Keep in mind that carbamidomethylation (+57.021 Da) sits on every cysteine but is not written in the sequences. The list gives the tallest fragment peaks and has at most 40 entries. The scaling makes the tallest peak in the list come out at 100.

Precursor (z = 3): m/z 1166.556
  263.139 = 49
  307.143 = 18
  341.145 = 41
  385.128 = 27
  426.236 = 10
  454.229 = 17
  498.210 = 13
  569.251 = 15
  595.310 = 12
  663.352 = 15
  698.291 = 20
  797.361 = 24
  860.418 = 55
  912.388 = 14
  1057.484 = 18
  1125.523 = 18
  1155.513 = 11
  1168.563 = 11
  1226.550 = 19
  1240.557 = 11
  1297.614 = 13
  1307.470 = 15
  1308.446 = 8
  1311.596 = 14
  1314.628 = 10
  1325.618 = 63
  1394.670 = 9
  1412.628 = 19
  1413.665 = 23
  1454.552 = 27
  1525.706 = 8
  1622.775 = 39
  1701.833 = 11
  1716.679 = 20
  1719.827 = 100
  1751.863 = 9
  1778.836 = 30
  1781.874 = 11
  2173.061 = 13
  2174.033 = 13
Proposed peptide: SHCIAEVDKDAVPENLPPLTADFAEDKEVCK (prob. 0.99)
PTMs: only the fixed ones | Elemental formula: C150H237N39O53S2 | Stretches of unproven order: S1-C3, K9-D10, P13-L16, F23-D26, K27-V29, C30-K31
Peak assignments:
  263.139 = 49 none
  307.143 = 18 y2
  341.145 = 41 internal-PEN
  385.128 = 27 b3
  426.236 = 10 none
  454.229 = 17 internal-PENL
  498.210 = 13 b4
  569.251 = 15 b5
  595.310 = 12 internal-PPLTAD
  663.352 = 15 y5
  698.291 = 20 b6
  797.361 = 24 b7
  860.418 = 55 y15^2+
  912.388 = 14 b8
  1057.484 = 18 none
  1125.523 = 18 y9
  1155.513 = 11 b10
  1168.563 = 11 none
  1226.550 = 19 b11
  1240.557 = 11 y10
  1297.614 = 13 a12
  1307.470 = 15 none
  1308.446 = 8 none
  1311.596 = 14 y11
  1314.628 = 10 none
  1325.618 = 63 b12
  1394.670 = 9 none
  1412.628 = 19 y12
  1413.665 = 23 none
  1454.552 = 27 none
  1525.706 = 8 y13
  1622.775 = 39 y14
  1701.833 = 11 y15-H2O
  1716.679 = 20 none
  1719.827 = 100 y15
  1751.863 = 9 none
  1778.836 = 30 b16
  1781.874 = 11 none
  2173.061 = 13 y19
  2174.033 = 13 none

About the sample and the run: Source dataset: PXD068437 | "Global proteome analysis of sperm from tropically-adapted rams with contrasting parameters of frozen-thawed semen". Species sampled: Ovis aries. Label-free shotgun proteomics of sperm from tropically adapted hair rams classified as high or low semen freezability based on the loss of post-thaw motility. Each ram contributed two pooled sperm samples, from odd- and even-numbered collection days, each run in technical duplicate. The aim was to find proteins linked to sperm cryotolerance. Digestion enzyme: trypsin. Spectra were acquired on Q Exactive Plus.